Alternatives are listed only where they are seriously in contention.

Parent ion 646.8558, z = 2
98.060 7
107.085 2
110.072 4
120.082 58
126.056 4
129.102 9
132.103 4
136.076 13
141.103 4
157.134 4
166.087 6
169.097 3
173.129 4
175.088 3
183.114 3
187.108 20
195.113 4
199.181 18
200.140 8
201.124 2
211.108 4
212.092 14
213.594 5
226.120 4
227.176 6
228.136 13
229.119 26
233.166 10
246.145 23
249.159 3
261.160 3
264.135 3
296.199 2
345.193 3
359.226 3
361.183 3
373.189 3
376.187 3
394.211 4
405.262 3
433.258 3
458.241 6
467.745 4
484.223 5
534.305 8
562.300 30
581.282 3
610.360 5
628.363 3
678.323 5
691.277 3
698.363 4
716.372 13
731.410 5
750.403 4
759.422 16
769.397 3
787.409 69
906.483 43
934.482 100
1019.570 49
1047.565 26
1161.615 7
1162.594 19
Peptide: RYIEPGAFINL (99%)
Formula: C61H93N15O16
Calculated mass: 1291.6925 Da
Mass error: +3.5 ppm
Explained intensity: 73%
Bonds covered: 7 of 10
Protein: Lutropin-choriogonadotropic hormone receptor (LHCGR, P22888)
Protein positions: 112-122
Measured neutral mass: 1291.697 Da
Interpreted peaks:
ion	m/z
imm(F)	120.08
y1	132.10
imm(Y)	136.08
PGA internal	226.12
y2-H2O	228.14
y2-NH3	229.12
FI-CO internal	233.17
y2	246.15
FI internal	261.16
y3	359.23
PGAF internal	373.19
b7²⁺	394.21
a3	405.26
b3	433.26
b8²⁺	467.75
a4	534.31
b4	562.30
b6-H2O	698.36
b6	716.37
y7	731.41
a7	759.42
b7-H2O	769.40
b7	787.41
a8	906.48
b8	934.48
a9	1019.57
b9	1047.57
b10	1161.62

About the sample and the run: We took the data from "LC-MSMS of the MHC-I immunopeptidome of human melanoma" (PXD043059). The sample originates from Homo sapiens. Sample conditions: extract: MHC class I immunoprecipitated peptides. Digestion enzyme: none used. For these measurements the instrument was orbitrap.